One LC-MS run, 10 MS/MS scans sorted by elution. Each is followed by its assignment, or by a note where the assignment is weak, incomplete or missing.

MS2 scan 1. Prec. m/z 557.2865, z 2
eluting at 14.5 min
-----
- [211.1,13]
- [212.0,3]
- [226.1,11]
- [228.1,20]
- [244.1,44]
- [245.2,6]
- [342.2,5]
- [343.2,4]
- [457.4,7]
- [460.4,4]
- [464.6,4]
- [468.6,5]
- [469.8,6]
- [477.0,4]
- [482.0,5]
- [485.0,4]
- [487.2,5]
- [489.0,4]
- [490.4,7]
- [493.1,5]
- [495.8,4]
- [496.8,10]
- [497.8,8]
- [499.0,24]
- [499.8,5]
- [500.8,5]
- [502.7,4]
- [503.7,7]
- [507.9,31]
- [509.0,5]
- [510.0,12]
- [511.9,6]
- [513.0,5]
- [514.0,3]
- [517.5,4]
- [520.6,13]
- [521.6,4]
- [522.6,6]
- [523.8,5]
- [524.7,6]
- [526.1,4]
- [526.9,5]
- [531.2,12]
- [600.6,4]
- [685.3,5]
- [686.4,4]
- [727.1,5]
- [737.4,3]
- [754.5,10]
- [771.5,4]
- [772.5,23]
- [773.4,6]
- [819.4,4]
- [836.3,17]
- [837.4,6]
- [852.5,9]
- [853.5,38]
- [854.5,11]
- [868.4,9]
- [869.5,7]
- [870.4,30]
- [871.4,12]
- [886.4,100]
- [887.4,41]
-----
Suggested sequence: VQNSNNNVPK - confident, 99%
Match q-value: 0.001
Source protein: Protein p102 (P102, Q601M0)
Stretches of unproven order: P9-K10
Peak labels: b2-NH3 = 211.1 | y2-H2O = 226.1 | b2 = 228.1 | y2 = 244.1 | b3 = 342.2 | y4 = 457.4 | y9^2+ = 507.9 | b5-NH3 = 526.1 | y6 = 685.3 | y7-H2O or b7-NH3 = 754.5 | b7 = 771.5 | y7 = 772.5 | y7 isotope = 773.4 | b8-H2O = 852.5 | y8-H2O = 868.4 | b8 = 870.4 | b8 isotope = 871.4 | y8 = 886.4 | y8 isotope = 887.4

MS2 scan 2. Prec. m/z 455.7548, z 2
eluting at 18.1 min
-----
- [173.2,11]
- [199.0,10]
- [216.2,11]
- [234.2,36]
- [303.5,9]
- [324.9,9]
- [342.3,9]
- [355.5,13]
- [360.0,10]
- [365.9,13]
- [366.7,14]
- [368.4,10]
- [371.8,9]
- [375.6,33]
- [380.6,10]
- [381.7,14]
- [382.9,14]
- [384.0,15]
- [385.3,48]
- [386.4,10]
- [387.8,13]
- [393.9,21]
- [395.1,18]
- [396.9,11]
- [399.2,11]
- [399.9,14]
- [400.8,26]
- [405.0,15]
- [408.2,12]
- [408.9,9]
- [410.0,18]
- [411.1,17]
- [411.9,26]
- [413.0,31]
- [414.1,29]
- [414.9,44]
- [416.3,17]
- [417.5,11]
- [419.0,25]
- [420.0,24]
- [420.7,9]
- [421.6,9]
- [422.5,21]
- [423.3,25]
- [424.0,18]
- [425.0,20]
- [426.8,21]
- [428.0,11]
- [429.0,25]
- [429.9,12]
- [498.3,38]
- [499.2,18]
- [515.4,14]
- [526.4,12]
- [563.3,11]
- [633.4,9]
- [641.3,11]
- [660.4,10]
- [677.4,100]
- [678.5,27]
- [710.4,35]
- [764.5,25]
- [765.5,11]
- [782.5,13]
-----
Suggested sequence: no peptide assigned

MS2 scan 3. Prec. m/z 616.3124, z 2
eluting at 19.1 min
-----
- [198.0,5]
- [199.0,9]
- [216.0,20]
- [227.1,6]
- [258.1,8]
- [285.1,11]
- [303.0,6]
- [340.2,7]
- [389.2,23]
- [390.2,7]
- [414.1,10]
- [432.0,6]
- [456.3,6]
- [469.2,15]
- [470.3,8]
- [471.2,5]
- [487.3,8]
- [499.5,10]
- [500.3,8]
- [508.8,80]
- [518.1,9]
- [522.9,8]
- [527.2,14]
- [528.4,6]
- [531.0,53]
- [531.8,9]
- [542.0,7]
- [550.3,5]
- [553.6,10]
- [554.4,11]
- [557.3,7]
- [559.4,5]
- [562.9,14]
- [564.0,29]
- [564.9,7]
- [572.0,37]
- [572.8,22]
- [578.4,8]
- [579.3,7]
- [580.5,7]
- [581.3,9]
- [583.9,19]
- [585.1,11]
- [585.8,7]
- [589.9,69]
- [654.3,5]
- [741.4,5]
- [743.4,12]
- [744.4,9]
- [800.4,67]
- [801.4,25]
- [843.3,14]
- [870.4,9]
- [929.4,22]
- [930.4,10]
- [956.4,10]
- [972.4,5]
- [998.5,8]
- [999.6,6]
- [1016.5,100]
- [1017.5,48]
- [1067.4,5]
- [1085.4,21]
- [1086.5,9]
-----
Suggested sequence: SQSEGKPELEK - confident, 99%
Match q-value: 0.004
Source protein: Lon protease (lon, Q600B5)
Stretches of unproven order: S1-Q2, K6-P7
Peak labels: b2-H2O = 198.0 | b2-NH3 = 199.0 | b2 = 216.0 | y2-H2O = 258.1 | b3-H2O = 285.1 | b3 = 303.0 | y3 = 389.2 | y3 isotope = 390.2 | b4-H2O = 414.1 | b4 = 432.0 | y9^2+ = 508.8 | y4 = 518.1 | y6 = 743.4 | y7 = 800.4 | y7 isotope = 801.4 | b8 = 843.3 | y8 = 929.4 | y8 isotope = 930.4 | b9 = 956.4 | y9-H2O = 998.5 | y9 = 1016.5 | y9 isotope = 1017.5 | b10-H2O = 1067.4 | b10 = 1085.4 | b10 isotope = 1086.5

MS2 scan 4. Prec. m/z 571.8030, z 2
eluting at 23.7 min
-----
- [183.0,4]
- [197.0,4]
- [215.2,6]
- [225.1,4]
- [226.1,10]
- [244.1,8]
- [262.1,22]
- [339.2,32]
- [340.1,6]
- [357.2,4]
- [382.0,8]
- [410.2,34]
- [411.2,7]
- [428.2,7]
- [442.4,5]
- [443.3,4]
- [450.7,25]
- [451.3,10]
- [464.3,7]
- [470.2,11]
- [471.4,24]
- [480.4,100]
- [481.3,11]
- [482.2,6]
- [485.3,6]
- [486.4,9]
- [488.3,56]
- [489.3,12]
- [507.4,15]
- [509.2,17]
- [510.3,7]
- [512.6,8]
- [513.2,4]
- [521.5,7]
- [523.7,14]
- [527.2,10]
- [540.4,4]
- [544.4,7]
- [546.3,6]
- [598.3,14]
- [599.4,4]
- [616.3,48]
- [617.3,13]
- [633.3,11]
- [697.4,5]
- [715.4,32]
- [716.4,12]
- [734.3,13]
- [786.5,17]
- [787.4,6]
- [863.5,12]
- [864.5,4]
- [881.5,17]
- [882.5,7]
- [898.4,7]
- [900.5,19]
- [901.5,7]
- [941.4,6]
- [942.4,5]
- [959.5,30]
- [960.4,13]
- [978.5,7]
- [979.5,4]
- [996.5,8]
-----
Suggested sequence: ELNAVKPEDK - probable, 90%
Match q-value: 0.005
Source protein: DAC domain-containing protein (mhp486, Q600G9)
Stretches of unproven order: P7-E8, D9-K10
Peak labels: a2 = 215.2 | b2-H2O = 225.1 | b2-NH3 = 226.1 | y2-H2O = 244.1 | y2 = 262.1 | b3-H2O = 339.2 | b3 = 357.2 | b4-H2O = 410.2 | b4 = 428.2 | y8^2+ = 450.7 | y4-H2O = 470.2 | y4 = 488.3 | y4 isotope = 489.3 | y9^2+ = 507.4 | b5-H2O = 509.2 | b5 = 527.2 | y5-H2O = 598.3 | y5 = 616.3 | y5 isotope = 617.3 | y6-H2O = 697.4 | y6 = 715.4 | y6 isotope = 716.4 | y7 = 786.5 | y7 isotope = 787.4 | b8-H2O = 863.5 | b8 = 881.5 | y8 = 900.5 | y8 isotope = 901.5 | b9-H2O = 978.5

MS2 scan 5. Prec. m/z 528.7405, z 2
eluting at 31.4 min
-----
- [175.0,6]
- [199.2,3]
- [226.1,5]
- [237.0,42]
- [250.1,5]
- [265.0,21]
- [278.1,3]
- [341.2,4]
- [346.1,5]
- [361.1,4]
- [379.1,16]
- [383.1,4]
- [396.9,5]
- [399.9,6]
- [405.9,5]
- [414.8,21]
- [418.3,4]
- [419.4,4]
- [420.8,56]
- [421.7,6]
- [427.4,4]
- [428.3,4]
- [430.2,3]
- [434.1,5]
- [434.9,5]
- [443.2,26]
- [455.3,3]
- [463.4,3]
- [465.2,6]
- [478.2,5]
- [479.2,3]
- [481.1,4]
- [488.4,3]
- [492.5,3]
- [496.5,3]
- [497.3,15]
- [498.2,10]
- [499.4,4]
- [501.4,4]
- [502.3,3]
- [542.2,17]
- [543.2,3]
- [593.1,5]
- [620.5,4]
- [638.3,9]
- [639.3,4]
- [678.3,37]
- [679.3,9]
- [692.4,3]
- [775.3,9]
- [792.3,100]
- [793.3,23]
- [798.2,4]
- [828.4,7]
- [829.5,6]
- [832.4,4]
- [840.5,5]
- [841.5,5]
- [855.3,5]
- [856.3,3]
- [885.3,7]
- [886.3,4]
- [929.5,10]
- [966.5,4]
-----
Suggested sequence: TYNYPQDR - probable, 85%
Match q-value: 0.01
Source protein: Peptide chain release factor 1 (prfA, Q601F9)
Stretches of unproven order: T1-Y2, Q6-D7
Peak labels: y1 = 175.0 | a2 = 237.0 | b2 = 265.0 | b3-H2O = 361.1 | b3 = 379.1 | y3 = 418.3 | b4 = 542.2 | b4 isotope = 543.2 | y5 = 678.3 | y5 isotope = 679.3 | y6-NH3 = 775.3 | y6 = 792.3 | y6 isotope = 793.3

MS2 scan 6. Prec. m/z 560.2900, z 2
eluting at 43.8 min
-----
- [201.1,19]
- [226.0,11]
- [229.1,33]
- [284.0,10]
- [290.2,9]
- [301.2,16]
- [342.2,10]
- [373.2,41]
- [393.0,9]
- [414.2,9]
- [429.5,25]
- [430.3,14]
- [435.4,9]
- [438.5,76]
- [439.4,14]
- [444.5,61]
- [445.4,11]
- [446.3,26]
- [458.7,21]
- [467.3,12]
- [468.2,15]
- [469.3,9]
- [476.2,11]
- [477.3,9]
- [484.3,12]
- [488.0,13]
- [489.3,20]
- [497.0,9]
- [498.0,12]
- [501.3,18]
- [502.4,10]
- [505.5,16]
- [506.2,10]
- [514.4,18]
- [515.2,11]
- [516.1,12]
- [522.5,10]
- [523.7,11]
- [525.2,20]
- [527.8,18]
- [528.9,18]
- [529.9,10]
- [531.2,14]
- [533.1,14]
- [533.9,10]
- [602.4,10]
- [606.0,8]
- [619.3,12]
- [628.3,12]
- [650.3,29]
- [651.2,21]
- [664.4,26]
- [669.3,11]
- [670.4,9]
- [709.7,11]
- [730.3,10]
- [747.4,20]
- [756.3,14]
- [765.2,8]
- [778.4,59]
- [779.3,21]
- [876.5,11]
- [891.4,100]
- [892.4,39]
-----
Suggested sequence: VEINYQPEK - likely, 80%
Peak labels: a2 = 201.1 | b2 = 229.1 | b3 = 342.2 | y3 = 373.2 | y7^2+ = 446.3 | y4-NH3 = 484.3 | y4 = 501.3 | b5 = 619.3 | y5 = 664.4 | b6-NH3 = 730.3 | b6 = 747.4 | y6 = 778.4 | y6 isotope = 779.3 | y7 = 891.4 | y7 isotope = 892.4

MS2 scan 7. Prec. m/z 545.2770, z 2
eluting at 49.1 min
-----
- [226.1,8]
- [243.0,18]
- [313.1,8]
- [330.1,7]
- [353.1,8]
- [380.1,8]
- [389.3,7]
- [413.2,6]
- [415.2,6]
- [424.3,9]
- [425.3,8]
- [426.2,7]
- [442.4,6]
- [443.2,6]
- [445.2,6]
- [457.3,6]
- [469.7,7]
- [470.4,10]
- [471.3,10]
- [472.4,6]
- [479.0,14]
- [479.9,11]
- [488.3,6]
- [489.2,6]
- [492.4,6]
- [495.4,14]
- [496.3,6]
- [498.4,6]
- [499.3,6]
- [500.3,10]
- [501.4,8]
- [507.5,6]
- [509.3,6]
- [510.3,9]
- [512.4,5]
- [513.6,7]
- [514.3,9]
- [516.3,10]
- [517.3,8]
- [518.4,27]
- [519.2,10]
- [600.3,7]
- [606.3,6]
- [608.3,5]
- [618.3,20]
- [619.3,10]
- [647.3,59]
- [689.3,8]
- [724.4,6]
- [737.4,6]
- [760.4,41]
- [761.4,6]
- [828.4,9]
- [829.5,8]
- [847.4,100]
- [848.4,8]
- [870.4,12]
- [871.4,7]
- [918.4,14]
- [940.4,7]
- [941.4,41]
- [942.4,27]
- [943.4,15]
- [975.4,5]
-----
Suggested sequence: NGASLEELEK - confident, 99%
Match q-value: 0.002
Stretches of unproven order: L8-K10
Peak labels: b3-NH3 = 226.1 | b3 = 243.0 | b4-NH3 = 313.1 | b4 = 330.1 | y3 = 389.3 | y7^2+ = 424.3 | b5 = 443.2 | y9^2+ = 488.3 | y4-H2O = 500.3 | y4 = 518.4 | y4 isotope = 519.2 | y5 = 647.3 | y6 = 760.4 | y6 isotope = 761.4 | y7 = 847.4 | y7 isotope = 848.4 | y8 = 918.4 | y9 = 975.4

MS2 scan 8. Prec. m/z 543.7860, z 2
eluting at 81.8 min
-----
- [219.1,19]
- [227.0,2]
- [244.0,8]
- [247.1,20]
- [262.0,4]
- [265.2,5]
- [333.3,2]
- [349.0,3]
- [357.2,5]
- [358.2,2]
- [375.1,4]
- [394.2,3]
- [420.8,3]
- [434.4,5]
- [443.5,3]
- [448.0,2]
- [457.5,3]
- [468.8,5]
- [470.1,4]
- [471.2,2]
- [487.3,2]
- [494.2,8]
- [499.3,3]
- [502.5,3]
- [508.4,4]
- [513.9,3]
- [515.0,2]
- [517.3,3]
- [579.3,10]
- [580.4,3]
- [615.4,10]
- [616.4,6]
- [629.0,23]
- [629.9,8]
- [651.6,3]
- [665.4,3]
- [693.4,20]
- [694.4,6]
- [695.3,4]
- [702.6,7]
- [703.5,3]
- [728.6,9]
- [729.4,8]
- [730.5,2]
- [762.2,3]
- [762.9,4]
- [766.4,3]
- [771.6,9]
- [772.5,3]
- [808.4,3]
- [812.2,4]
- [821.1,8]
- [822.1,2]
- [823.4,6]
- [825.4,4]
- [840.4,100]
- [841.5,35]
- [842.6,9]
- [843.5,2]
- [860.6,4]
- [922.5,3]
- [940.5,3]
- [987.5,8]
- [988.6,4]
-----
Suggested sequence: VFFNGFIDK - confident, 98%
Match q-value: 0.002
Source protein: Lipoprotein (mhp502, Q600F3)
Stretches of unproven order: G5-I7
Peak labels: a2 = 219.1 | b2 = 247.1 | y3-H2O = 357.2 | b3 = 394.2 | b4 = 508.4 | y5 = 579.3 | y5 isotope = 580.4 | y6 = 693.4 | b7-NH3 = 808.4 | y7-NH3 = 823.4 | b7 = 825.4 | y7 = 840.4 | y7 isotope = 841.5 | b8-H2O = 922.5 | b8 = 940.5 | y8 = 987.5 | y8 isotope = 988.6

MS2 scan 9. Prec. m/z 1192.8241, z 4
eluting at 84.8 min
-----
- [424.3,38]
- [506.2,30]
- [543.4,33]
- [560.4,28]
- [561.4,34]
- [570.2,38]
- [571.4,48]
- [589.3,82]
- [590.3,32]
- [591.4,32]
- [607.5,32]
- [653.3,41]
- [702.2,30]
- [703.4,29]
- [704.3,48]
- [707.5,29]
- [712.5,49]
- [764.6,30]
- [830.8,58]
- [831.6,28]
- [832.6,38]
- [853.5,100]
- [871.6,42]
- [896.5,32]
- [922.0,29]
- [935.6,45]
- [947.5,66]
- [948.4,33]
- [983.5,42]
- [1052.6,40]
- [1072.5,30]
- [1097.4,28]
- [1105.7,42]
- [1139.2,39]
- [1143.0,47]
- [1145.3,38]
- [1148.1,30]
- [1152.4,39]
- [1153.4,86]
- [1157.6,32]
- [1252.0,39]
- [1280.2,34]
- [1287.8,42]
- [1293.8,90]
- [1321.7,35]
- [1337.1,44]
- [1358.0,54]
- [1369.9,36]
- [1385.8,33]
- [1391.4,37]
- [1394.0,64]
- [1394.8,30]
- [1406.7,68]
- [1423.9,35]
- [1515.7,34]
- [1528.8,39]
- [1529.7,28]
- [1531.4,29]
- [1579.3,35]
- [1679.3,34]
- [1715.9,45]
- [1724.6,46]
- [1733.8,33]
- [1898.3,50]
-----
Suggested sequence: unidentified

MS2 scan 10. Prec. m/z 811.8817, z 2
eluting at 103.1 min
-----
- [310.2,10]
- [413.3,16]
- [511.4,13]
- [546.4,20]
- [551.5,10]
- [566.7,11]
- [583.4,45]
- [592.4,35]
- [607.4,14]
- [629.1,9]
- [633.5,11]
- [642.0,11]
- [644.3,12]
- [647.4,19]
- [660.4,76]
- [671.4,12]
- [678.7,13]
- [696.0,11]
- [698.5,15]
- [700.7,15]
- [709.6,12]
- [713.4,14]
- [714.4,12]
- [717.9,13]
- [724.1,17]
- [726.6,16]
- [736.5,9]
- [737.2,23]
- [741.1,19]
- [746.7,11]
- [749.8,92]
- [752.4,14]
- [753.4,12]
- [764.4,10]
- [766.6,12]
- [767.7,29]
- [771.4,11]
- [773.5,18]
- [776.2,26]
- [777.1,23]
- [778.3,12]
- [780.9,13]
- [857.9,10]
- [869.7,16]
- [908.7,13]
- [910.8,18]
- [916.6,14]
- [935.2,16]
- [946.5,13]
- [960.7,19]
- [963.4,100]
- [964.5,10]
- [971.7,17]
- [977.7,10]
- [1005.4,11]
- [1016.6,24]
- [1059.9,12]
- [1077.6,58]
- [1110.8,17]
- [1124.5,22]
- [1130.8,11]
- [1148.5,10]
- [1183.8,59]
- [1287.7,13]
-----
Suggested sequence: unknown

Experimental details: Species listed for the study: Mesomycoplasma hyopneumoniae 232 and Mycoplasma feriruminatoris. Recorded for this sample: strain: 232; material: cells; medium: Hayflick medium without glucose with 0.5% sodium pyruvate; time: 48 h growth. The peptides come from proteins digested with trypsin. Fragmentation by CID; spectra measured on LTQ Orbitrap Velos. Fragments were measured at unit resolution, so match them within 0.5 m/z.